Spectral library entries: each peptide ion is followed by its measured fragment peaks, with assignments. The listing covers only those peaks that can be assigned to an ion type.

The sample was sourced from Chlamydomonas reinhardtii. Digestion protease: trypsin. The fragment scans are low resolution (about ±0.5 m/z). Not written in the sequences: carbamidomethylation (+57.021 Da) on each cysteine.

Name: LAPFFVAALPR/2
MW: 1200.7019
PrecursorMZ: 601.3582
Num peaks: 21
272.11 5 y2
385.21 5 y3
456.22 4 y4
457.20 1 y4+i
509.43 100 y9²⁺
527.32 4 y5
576.30 2 b5
592.45 11 parent-H2O²⁺
626.38 3 y6
675.33 3 b6
676.43 2 b6+i
746.42 3 b7
747.36 1 b7+i
773.46 2 y7
774.49 1 y7+i
817.44 4 b8
818.38 2 b8+i
930.54 6 b9
931.49 3 b9+i
1017.54 3 y9
1018.52 2 y9+i
Confidence: 99%

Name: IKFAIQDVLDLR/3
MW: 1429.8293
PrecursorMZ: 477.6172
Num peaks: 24
242.20 8 b2
288.18 25 y2
351.30 22 b6²⁺
365.65 4 y6²⁺
403.25 37 y3
404.32 7 y3+i
408.91 21 b7²⁺
429.83 19 y7²⁺
443.23 15 b4-NH3
449.36 9 b8-H2O²⁺
458.46 75 b8²⁺
460.18 27 b4
514.91 10 b9²⁺
516.34 100 y4
517.34 26 y4+i
572.46 23 b10²⁺
595.52 30 y10²⁺
615.47 9 y5
659.51 8 y11²⁺
730.45 27 y6
731.47 8 y6+i
816.51 12 b7
817.46 6 b7+i
915.61 6 b8
Confidence: 99%

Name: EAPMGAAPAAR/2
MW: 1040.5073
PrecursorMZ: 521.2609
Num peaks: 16
414.25 22 y4
415.30 3 y4+i
421.41 100 y9²⁺
468.26 8 b5-H2O or y5-NH3
485.30 22 y5
486.27 6 b5
512.46 18 parent-H2O²⁺
539.18 17 b6-H2O
540.18 6 b6-H2O+i
556.38 4 y6
557.28 6 b6
610.26 11 b7-H2O
611.20 4 b7-H2O+i
613.33 9 y7
614.32 3 y7+i
628.33 4 b7
Confidence: 99%

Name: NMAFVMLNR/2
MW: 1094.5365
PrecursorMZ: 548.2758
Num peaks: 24
218.07 16 a2
229.10 10 b2-NH3
246.12 53 b2
289.14 24 y2 or a3
300.15 9 b3-NH3
317.14 58 b3
402.30 22 y3
447.23 8 b4-NH3
464.23 44 b4
465.20 11 b4+i
491.44 14 y8²⁺
533.35 63 y4
534.35 13 y4+i
539.08 54 parent-H2O²⁺
563.28 19 b5
632.38 75 y5
633.37 24 y5+i
694.35 13 b6
779.48 100 y6
780.44 35 y6+i
790.40 12 b7-NH3
807.43 10 b7
850.52 98 y7
851.48 44 y7+i
Confidence: 99%